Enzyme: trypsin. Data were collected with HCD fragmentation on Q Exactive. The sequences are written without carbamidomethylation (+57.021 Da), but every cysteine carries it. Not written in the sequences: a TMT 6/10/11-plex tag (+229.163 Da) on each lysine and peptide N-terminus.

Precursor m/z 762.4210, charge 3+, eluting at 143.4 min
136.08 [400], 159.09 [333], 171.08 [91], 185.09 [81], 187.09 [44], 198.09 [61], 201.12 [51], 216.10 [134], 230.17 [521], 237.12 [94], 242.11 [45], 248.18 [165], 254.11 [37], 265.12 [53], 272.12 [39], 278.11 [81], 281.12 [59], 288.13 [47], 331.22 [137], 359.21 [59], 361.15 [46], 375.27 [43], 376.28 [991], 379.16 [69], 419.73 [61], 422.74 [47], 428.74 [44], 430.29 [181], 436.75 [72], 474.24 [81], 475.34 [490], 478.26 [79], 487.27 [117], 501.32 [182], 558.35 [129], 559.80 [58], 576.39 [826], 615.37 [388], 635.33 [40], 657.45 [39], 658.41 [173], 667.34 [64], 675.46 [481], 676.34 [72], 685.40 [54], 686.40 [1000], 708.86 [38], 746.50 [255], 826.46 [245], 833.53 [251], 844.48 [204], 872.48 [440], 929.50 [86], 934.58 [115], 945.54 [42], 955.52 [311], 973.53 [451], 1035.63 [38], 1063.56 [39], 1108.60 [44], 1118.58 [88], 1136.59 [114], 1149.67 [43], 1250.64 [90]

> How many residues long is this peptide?
18 residues in total.

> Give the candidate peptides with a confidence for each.
TVAGGAWTYNTTSAVTVK
Est. probability: 0.99

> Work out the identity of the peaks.
- imm Y, 136.08
- imm W, 159.09
- int. NT-H2O, 198.09
- int. VT, 201.12
- int. NT, 216.10
- intact tag, 230.17
- int. TY-CO, 237.12
- int. TY, 265.12
- int. YN, 278.11
- int. WT, 288.13
- b1, 331.22
- int. TYN-H2O, 361.15
- y1, 376.28
- int. TYN, 379.16
- b2, 430.29
- y2, 475.34
- b3, 501.32
- b4, 558.35
- y3, 576.39
- b5, 615.37
- y4-H2O, 657.45
- a6, 658.41
- y4, 675.46
- b6, 686.40
- y5, 746.50
- y6, 833.53
- b7, 872.48
- y7, 934.58
- a8, 945.54
- b8-H2O, 955.52
- b8, 973.53
- y8, 1035.63
- a9, 1108.60
- b9-H2O, 1118.58
- b9, 1136.59
- y9, 1149.67
- b10, 1250.64

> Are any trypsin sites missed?
The peptide contains none.

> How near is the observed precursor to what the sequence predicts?
m/z calculated: 762.4229. Resulting error: -2.5 ppm.